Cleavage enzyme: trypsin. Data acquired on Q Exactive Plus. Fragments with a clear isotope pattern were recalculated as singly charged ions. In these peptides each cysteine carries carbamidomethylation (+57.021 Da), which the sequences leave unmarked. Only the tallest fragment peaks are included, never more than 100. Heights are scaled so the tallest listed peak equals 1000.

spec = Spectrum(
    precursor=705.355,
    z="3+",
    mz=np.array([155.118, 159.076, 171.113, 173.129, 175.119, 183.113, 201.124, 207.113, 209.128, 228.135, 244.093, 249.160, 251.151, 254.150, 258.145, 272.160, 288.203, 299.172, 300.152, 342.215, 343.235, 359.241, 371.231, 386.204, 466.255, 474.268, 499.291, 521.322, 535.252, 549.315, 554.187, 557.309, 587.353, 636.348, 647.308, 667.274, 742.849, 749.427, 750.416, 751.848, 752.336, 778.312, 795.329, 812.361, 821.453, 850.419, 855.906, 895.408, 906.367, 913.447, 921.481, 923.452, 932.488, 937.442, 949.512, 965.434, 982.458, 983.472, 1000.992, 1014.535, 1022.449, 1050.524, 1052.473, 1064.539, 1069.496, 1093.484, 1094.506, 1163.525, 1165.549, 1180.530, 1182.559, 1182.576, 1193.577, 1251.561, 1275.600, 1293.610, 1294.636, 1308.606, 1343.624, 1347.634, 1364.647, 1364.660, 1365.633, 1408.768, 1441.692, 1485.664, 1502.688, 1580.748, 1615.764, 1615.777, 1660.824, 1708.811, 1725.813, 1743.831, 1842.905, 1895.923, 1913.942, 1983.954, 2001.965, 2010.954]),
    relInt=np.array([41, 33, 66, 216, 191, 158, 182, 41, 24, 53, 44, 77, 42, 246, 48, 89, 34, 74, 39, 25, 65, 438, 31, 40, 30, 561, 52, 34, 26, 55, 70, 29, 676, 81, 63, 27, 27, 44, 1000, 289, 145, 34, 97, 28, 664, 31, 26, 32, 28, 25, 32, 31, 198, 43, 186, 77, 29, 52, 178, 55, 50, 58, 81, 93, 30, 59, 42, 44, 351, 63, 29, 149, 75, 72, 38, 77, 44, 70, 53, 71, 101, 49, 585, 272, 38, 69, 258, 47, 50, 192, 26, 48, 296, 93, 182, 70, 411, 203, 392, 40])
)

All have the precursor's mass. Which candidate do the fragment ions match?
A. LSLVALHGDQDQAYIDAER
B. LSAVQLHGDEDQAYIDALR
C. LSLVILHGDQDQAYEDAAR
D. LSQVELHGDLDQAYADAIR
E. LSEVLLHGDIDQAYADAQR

Option B.

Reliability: secure
Explained peaks: {"y1": 175.119, "y2": 288.203, "y3": 359.241, "y4": 474.268, "y5": 587.353, "y6": 750.416, "y7": 821.453, "y8": 949.512, "y9": 1064.539, "y10": 1193.577, "y11": 1308.606, "y12": 1365.633, "y13": 1502.688, "y13++": 751.848, "y14": 1615.777, "y15": 1743.831, "y16": 1842.905, "y17": 1913.942, "y18++": 1000.992, "b2": 201.124, "b3": 272.160, "b4": 371.231, "b5": 499.291, "b7": 749.427, "b9": 921.481, "b10": 1050.524, "b11": 1165.549, "b12": 1293.610, "b12++": 647.308, "b13": 1364.647, "y3-NH3": 342.215, "y8-NH3": 932.488, "y8-H2O++": 466.255, "y13-NH3": 1485.664, "y13-H2O++": 742.849, "y15-H2O": 1725.813, "y16-NH3++": 913.447, "y17-H2O": 1895.923, "y18-NH3": 1983.954, "b2-H2O": 183.113, "b3-H2O": 254.150, "b12-H2O": 1275.600, "a2": 173.129, "a4": 343.235, "internal SA": 159.076, "internal AV": 171.113, "internal VQ": 228.135, "internal DQ": 244.093, "internal LH": 251.151, "internal SAV": 258.145, "internal AVQ": 299.172, "internal SAVQ": 386.204}